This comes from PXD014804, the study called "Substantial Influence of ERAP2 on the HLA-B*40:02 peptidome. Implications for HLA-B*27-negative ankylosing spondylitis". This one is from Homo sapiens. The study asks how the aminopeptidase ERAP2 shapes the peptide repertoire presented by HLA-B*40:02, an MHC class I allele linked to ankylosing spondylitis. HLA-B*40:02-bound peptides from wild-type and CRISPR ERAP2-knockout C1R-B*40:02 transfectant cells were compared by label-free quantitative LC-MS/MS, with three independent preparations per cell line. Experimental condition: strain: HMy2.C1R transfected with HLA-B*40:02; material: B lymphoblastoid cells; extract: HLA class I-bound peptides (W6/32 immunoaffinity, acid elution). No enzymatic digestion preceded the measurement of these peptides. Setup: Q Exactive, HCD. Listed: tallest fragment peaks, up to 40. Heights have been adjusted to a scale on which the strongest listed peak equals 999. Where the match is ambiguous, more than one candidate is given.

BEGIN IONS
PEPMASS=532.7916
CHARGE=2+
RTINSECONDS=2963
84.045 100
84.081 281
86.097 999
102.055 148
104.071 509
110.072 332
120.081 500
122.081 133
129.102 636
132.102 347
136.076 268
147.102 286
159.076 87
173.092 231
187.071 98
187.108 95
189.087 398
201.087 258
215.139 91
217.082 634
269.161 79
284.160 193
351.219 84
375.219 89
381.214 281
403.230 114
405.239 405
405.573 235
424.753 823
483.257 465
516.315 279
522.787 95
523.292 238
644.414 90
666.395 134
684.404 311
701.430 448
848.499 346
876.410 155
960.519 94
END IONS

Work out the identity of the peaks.
403.230,y_3 +ERV
516.315,y_4 +L
644.414,y_5 +K
701.430,y_6 +G
351.219,y_6++
848.499,y_7 +F
424.753,y_7++
217.082,b_2 +SE
684.404,y_6-NH3
960.519,y_8-NH3
189.087,a_2
84.045,imm. E-H2O
84.081,imm. K-NH3
86.097,imm. L/I
102.055,imm. E
120.081,imm. F

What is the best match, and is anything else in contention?
  SEFGKLERV	0.99

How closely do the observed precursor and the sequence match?
The calculated value is m/z 532.7904, and the resulting error is +2.3 ppm.

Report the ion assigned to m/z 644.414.
m/z 644.414 represents y_5, namely the last 5 residues (KLERV), charge 1+.

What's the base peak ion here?
m/z 86.097 is imm. L/I: the immonium ion of leucine or isoleucine.